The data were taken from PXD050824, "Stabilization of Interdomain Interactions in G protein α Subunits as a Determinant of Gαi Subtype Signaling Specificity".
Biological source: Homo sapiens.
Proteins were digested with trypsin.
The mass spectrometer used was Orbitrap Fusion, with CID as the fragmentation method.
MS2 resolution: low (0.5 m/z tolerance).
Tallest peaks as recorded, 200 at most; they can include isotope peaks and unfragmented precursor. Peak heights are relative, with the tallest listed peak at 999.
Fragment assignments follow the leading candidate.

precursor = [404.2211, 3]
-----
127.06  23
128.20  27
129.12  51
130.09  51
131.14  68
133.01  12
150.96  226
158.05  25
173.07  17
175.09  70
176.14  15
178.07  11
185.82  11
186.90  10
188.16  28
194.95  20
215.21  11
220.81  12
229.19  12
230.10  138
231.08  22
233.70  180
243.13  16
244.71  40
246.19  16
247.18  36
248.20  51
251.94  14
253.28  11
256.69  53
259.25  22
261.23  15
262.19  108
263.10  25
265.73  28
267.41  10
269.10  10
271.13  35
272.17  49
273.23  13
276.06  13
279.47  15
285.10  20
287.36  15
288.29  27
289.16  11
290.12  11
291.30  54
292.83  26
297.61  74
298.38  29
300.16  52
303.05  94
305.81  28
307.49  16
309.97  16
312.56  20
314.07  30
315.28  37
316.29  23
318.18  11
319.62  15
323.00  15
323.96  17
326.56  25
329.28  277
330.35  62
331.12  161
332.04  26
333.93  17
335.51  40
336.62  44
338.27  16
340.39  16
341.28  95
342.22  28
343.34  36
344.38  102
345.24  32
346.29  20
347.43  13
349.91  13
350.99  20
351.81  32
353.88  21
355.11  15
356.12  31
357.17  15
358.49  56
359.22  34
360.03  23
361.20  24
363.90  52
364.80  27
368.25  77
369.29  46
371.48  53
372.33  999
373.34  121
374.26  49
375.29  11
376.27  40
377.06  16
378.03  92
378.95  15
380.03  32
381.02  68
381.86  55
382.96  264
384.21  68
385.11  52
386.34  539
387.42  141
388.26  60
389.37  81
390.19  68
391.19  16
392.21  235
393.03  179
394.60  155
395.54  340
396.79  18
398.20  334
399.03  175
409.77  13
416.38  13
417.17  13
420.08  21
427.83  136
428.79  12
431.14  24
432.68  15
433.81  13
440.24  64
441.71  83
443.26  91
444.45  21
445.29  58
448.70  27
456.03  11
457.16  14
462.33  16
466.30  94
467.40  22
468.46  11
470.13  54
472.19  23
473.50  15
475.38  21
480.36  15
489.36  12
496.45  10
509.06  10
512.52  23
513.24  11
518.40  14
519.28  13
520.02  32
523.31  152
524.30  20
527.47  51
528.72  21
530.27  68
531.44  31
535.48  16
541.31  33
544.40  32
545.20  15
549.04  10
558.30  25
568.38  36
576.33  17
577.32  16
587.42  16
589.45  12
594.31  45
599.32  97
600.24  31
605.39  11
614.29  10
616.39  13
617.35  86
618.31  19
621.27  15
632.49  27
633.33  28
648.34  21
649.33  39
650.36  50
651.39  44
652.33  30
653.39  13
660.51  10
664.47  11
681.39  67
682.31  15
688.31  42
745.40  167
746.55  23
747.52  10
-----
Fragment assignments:
- 272.17: y2 +PR
- 329.28: y3 +G
- 466.30: y4 +H
- 233.70: y4++
- 523.31: y5 +G
- 262.19: y5++
- 594.31: y6 +A
- 681.39: y7 +S
- 341.28: y7++
- 443.26: b2 +(tmt)-NV
- 617.35: b4 +SS
- 745.40: b6 +AG
- 441.71: b7++ +H
- 599.32: b4-H2O
- 398.20: precursor-H2O+++
- 444.45: b2 iso1
- 467.40: y4 iso1
- 524.30: y5 iso1
- 600.24: b4-H2O iso1
- 618.31: b4 iso1
- 682.31: y7 iso1
- 746.55: b6 iso1
Rank 1: (tmt)-NVSSAGHGPR
Probability: 99%
PTMs: a TMT 6/10/11-plex tag on the N-terminus | Calculated monoisotopic mass: 1209.6417 Da | Mass error: -0.2 ppm | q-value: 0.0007 | Source protein: GRB2-associated-binding protein 2 (GAB2, Q9UQC2) | Observed mass: 1209.641 Da | Order not shown by the fragments: N1-V2, P9-R10